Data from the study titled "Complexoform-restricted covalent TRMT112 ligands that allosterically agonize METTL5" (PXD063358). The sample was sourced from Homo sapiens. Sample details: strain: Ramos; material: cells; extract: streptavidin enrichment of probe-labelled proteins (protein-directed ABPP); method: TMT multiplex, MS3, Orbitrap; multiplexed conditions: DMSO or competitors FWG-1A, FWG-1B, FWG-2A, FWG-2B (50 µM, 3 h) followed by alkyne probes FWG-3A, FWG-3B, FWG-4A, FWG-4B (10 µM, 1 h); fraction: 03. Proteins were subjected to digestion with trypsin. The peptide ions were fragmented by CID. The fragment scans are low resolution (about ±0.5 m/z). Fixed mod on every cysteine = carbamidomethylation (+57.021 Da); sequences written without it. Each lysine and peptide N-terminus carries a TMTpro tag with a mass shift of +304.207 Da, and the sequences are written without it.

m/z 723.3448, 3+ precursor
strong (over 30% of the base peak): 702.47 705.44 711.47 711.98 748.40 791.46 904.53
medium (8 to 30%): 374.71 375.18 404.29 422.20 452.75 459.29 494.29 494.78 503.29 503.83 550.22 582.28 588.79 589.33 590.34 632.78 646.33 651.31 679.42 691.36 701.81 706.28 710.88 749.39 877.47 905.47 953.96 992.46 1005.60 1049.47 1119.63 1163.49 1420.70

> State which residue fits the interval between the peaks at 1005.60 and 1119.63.
The gap amounts to 114.03; the matching residue is asparagine (N) at residue mass 114.04.

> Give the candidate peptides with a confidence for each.
VGESNLTNGDEPTQCSR, probability 99%

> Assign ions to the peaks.
y6^2 374.71, b1 404.29, y3 422.20, b6^2 452.75, b7^2 503.29, y4 550.22, y10^2 582.28, b9^2 588.79, b3 590.34, y11^2 632.78, b10^2 646.33, y5 651.31, b11-H2O^2 701.81, b11^2 710.88, y6 748.40, y6 M+1 749.39, b5 791.46, y7 877.47, b6 904.53, b6 M+1 905.47, b15^2 953.96, y8 992.46, b7 1005.60, y9 1049.47, b8 1119.63, y10 1163.49, b11 1420.70

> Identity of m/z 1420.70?
At m/z 1420.70: b11, corresponding to the first 11 residues (VGESNLTNGDE), charge 1+.

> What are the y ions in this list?
y3, y4, y5, y6, y7, y8, y9, y10 and y11.

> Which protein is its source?
MMS19 nucleotide excision repair protein homolog (MMS19, Q96T76), residues 535 to 551.

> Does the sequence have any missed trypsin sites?
Zero missed sites.